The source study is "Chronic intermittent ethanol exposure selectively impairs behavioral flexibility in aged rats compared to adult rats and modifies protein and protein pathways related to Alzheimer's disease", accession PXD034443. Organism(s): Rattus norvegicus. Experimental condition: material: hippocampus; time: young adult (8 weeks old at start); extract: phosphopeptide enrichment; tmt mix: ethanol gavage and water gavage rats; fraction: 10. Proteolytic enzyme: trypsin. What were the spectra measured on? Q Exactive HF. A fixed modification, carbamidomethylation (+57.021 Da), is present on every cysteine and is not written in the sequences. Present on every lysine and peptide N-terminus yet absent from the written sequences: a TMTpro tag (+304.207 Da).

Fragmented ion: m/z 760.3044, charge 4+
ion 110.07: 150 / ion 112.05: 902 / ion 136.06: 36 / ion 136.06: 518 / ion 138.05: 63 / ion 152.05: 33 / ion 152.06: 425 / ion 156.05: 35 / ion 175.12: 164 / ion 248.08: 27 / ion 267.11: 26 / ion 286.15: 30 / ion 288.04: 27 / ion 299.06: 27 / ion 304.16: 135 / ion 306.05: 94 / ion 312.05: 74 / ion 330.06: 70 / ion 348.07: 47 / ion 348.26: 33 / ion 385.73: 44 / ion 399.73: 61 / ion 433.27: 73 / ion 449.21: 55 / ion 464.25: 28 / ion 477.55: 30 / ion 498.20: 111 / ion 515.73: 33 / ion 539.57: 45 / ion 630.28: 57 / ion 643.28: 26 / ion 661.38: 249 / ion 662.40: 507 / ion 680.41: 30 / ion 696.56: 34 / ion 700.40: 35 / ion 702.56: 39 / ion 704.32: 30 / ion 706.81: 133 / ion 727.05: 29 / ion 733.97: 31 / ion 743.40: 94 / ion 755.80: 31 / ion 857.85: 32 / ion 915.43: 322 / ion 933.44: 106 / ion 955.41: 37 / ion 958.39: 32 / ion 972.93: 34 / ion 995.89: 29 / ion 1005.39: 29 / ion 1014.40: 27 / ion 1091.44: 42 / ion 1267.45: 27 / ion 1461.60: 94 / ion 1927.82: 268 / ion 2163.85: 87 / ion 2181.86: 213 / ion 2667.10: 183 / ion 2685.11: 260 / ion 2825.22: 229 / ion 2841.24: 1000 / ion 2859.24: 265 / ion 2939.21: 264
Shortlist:
- QLDHES(+79.97)DDADREDDERS(+79.97)QEER, 99%
Modified residues: phosphorylation on S6 and phosphorylation on S17 | Calculated mass: 3037.1896 Da | Share of listed intensity explained: 22% | Measured neutral mass: 3037.188 Da | Order not shown by the fragments: L2-D3, S6-D10, R11-E19
Annotation:
ion 110.07: 150 (immonium H) / ion 112.05: 902 (?) / ion 136.06: 36 (?) / ion 136.06: 518 (?) / ion 138.05: 63 (?) / ion 152.05: 33 (?) / ion 152.06: 425 (?) / ion 156.05: 35 (?) / ion 175.12: 164 (y1) / ion 248.08: 27 (?) / ion 267.11: 26 (?) / ion 286.15: 30 (y2-18) / ion 288.04: 27 (?) / ion 299.06: 27 (?) / ion 304.16: 135 (y2) / ion 306.05: 94 (?) / ion 312.05: 74 (?) / ion 330.06: 70 (?) / ion 348.07: 47 (?) / ion 348.26: 33 (?) / ion 385.73: 44 (?) / ion 399.73: 61 (b4(2+)) / ion 433.27: 73 (b1) / ion 449.21: 55 (?) / ion 464.25: 28 (b5(2+)) / ion 477.55: 30 (?) / ion 498.20: 111 (y7-18(2+)) / ion 515.73: 33 (y8-98(2+)) / ion 539.57: 45 (?) / ion 630.28: 57 (y5-98) / ion 643.28: 26 (?) / ion 661.38: 249 (b3) / ion 662.40: 507 (?) / ion 680.41: 30 (?) / ion 696.56: 34 (?) / ion 700.40: 35 (?) / ion 702.56: 39 (?) / ion 704.32: 30 (?) / ion 706.81: 133 (b10-98(2+)) / ion 727.05: 29 (?) / ion 733.97: 31 (?) / ion 743.40: 94 (?) / ion 755.80: 31 (b10(2+)) / ion 857.85: 32 (?) / ion 915.43: 322 (y7-98) / ion 933.44: 106 (?) / ion 955.41: 37 (?) / ion 958.39: 32 (?) / ion 972.93: 34 (?) / ion 995.89: 29 (?) / ion 1005.39: 29 (?) / ion 1014.40: 27 (?) / ion 1091.44: 42 (?) / ion 1267.45: 27 (?) / ion 1461.60: 94 (?) / ion 1927.82: 268 (b14-98) / ion 2163.85: 87 (?) / ion 2181.86: 213 (?) / ion 2667.10: 183 (?) / ion 2685.11: 260 (?) / ion 2825.22: 229 (?) / ion 2841.24: 1000 (?) / ion 2859.24: 265 (?) / ion 2939.21: 264 (?)